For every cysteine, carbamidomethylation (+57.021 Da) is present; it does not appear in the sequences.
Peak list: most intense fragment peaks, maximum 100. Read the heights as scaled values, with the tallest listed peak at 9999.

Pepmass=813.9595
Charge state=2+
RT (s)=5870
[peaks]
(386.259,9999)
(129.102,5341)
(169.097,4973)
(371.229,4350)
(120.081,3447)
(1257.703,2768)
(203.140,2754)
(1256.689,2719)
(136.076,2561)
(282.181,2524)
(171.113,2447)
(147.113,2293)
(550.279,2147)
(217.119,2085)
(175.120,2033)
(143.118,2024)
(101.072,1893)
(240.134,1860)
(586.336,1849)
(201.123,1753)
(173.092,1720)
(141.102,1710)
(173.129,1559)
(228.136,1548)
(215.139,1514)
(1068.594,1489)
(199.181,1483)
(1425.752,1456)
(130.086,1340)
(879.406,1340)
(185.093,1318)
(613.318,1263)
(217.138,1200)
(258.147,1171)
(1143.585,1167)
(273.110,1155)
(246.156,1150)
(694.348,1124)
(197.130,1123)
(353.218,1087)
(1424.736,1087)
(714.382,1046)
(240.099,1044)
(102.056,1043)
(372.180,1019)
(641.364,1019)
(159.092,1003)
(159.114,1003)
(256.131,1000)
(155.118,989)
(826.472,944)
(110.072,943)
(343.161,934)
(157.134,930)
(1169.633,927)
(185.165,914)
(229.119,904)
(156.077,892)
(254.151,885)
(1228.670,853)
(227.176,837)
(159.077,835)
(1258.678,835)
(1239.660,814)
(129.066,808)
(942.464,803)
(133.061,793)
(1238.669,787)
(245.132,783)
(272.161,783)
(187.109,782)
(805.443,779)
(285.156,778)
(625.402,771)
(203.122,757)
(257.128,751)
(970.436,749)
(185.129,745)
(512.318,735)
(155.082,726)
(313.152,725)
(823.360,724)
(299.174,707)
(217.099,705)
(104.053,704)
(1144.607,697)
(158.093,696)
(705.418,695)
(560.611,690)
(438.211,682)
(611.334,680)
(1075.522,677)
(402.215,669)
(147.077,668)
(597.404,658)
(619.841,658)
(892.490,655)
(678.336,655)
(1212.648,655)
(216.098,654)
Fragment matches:
102.056 Imm-E
143.118 a2
171.113 b2
185.129 y2-18
203.140 y2
240.134 b3-18
258.147 b3
353.218 b4-18
371.229 b4
619.841 b12-18(2+)
805.443 p-17(2+)
826.472 b8
1068.594 b10
1143.585 y11
1169.633 b11
1238.669 b12-18
1239.660 b12-17
1256.689 b12
First choice: VASLLEGRLETSPALA (very high, 99%)
Modifications: none | Chemical formula: C71H123N19O24 | Precursor mass error: +3.4 ppm | Share of listed intensity explained: 20% | Cleavages seen: 9 of 15 | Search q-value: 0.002 | Protein match: C-CAP/cofactor C-like domain-containing protein (AXG93_613s1030, A0A176VNS2) | Residues: 17-32 | Species: Marchantia polymorpha | Cleavage: one end was not made by the enzyme | Residues the ladder does not order: V1-A2, E6-R8, L9-E10, P13-A14, L15-A16

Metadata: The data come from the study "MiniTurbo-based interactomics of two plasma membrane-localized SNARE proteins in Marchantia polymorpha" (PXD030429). organism=Marchantia polymorpha. Proteins were digested with trypsin. The mass spectrometer used was Q Exactive, with HCD as the fragmentation method.